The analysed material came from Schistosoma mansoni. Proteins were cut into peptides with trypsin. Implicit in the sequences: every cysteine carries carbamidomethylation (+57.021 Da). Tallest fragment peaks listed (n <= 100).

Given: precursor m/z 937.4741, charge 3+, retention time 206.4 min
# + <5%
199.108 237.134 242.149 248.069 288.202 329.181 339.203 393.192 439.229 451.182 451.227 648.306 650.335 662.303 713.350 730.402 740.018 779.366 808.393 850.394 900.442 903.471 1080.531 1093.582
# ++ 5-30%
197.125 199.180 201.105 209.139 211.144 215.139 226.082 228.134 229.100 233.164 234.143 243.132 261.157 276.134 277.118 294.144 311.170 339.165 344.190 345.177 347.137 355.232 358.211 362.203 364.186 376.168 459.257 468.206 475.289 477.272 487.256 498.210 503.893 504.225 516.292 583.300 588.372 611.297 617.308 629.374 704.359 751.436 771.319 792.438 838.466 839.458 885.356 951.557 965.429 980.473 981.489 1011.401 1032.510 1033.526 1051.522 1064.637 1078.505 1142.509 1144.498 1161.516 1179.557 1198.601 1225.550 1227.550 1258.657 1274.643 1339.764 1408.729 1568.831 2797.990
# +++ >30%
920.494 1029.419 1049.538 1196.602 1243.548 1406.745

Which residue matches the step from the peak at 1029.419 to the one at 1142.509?
For a gap of 113.090, the match is leucine or isoleucine (L/I), with residue mass 113.084.

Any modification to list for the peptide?
Reportable modification: yes; oxidation on M4.

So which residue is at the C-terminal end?
K, that is, lysine.

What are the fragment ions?
1029.419 → b10
1243.548 → b12
838.466 → y7
1142.509 → b11
951.557 → y8
475.289 → y4
504.225 → int. PMFQ
1225.550 → b12-18
751.436 → y6
611.297 → b5
1179.557 → b12-64
617.308 → int. PMFQL
234.143 → y2
345.177 → y3-17
311.170 → int. LQS-18
344.190 → y3-18
364.186 → int. LSY
771.319 → b6
362.203 → y3
209.139 → a2
498.210 → b4
376.168 → int. PMF
588.372 → y5
1078.505 → b11-64
583.300 → a5
1011.401 → b10-18
477.272 → int. LLSY
885.356 → b8
965.429 → b10-64
1339.764 → y11
1064.637 → y9
355.232 → int. QLL
237.134 → b2
662.303 → b13-17^2+
329.181 → int. LQS

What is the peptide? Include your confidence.
HVNM[Oxidation]ICGGSGITPMFQLLSYILQSK - 99%

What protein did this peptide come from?
NADH-cytochrome b5 reductase (G4LXR9), residues 177 to 201.

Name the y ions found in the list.
y2, y3, y4, y5, y6, y7, y8, y9 and y11.